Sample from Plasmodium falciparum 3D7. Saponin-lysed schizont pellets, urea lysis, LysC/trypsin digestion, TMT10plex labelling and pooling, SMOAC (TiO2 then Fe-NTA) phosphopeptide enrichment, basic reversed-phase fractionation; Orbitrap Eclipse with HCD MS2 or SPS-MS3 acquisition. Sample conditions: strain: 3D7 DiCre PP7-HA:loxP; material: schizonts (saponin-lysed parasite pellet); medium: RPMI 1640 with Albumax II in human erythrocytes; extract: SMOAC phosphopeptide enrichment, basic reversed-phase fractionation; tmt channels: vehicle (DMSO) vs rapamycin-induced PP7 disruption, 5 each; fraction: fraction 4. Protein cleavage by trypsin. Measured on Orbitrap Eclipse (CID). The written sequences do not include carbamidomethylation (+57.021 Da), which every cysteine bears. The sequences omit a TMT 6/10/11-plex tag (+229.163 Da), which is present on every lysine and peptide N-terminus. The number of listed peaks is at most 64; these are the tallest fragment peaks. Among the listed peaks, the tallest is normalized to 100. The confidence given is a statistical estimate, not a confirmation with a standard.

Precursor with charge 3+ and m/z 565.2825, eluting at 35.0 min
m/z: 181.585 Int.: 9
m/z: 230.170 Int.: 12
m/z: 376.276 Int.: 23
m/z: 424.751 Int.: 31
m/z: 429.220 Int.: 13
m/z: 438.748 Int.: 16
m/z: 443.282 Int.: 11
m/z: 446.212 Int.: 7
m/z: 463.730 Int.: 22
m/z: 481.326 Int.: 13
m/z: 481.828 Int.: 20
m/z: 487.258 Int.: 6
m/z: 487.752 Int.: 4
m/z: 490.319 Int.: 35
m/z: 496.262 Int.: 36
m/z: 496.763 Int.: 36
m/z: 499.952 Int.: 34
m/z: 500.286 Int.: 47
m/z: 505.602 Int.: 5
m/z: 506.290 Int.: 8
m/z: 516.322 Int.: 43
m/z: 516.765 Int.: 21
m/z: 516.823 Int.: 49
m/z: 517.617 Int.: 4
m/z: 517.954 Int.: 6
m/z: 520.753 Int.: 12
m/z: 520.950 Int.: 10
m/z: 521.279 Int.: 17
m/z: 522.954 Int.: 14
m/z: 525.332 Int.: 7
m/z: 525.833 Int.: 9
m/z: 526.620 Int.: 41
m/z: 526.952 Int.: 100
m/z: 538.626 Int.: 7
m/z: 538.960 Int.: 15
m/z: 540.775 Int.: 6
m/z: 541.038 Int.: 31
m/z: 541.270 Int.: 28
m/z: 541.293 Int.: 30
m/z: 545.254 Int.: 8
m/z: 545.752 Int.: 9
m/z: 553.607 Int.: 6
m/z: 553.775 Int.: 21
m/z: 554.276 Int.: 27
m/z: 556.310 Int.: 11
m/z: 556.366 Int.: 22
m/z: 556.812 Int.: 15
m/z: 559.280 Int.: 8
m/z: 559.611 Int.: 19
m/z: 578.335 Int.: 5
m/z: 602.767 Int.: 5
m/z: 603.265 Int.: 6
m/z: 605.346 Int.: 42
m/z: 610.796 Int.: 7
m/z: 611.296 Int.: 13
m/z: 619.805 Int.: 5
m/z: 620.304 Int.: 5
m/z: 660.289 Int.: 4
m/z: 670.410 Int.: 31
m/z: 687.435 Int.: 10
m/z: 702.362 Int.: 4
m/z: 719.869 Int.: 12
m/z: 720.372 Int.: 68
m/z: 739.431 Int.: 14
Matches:
- NVINS[Phospho]HDDNK (prob. 99%)
Modified residues: phosphorylation on S5
Error: +1.1 ppm
Matched intensity: 42%
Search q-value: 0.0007
Source protein: Uncharacterized protein (PF3D7_1237500, Q8I548)
Taxon: Plasmodium falciparum
Precursor neutral mass: 1692.826 Da
Stretches of unproven order: N1-V2
Fragment annotation:
  230.170 tag ion
  376.276 y1+
  429.220 y5++
  438.748 b6-H3PO4++
  443.282 b2+
  463.730 y6-H3PO4++
  490.319 y2+
  496.262 b7-H3PO4++
  496.763 b7-H3PO4++ 13C
  520.753 y7-H3PO4++
  545.254 b7++
  545.752 b7++ 13C
  553.775 b8-H3PO4++
  554.276 b8-H3PO4++ 13C
  556.366 b3+
  559.280 precursor-H2O+++
  559.611 precursor-NH3+++
  602.767 b8++
  603.265 b8++ 13C
  605.346 y3+
  610.796 b9-H3PO4++
  670.410 b4+
  702.362 y4-H2O+
  720.372 y4+
  739.431 b5-H3PO4+